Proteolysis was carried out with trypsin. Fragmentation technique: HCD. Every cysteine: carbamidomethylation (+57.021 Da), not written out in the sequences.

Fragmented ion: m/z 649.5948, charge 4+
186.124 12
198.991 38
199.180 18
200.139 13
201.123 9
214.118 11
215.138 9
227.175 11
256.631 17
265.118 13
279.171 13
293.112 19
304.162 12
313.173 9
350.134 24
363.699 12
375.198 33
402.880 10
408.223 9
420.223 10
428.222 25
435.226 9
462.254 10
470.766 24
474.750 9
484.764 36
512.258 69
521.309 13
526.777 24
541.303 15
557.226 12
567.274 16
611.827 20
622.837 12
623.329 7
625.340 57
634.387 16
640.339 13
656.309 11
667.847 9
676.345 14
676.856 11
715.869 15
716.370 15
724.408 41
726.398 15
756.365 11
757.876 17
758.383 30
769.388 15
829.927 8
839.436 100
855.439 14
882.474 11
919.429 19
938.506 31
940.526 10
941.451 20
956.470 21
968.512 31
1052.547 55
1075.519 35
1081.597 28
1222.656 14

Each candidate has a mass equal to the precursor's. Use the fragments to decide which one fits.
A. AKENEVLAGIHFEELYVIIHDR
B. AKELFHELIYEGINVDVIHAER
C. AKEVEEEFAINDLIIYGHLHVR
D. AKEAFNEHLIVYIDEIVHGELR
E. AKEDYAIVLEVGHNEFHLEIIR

The answer is B, AKELFHELIYEGINVDVIHAER. A count of matched b and y ions gives 1 for A, 28 for B, 1 for C, 1 for D and 1 for E.

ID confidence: 0.99
Annotated peaks: y2 +ER = 304.162 | y3 +A = 375.198 | y4 +H = 512.258 | y4++ = 256.631 | y5 +I = 625.340 | y5++ = 313.173 | y6 +V = 724.408 | y7 +D = 839.436 | y7++ = 420.223 | y8 +V = 938.506 | y9 +N = 1052.547 | y9++ = 526.777 | y11 +GI = 1222.656 | y11++ = 611.827 | y11+++ = 408.223 | y12++ +E = 676.345 | y13++ +Y = 757.876 | b2 +AK = 200.139 | b6 = 726.398 | b6++ = 363.699 | b7 +E = 855.439 | b7++ = 428.222 | b8 +L = 968.512 | b8++ = 484.764 | b9 +I = 1081.597 | b9++ = 541.303 | b10++ +Y = 622.837 | b12++ +EG = 715.869 | y12-NH3++ = 667.847 | a8 = 940.526 | int NV-CO = 186.124 | int LI-CO = 199.180 | int NV = 214.118 | int LI = 227.175 | int YE-CO = 265.118 | int YE = 293.112 | int YEG = 350.134 | b12++ isotope = 716.370 | y13++ isotope = 758.383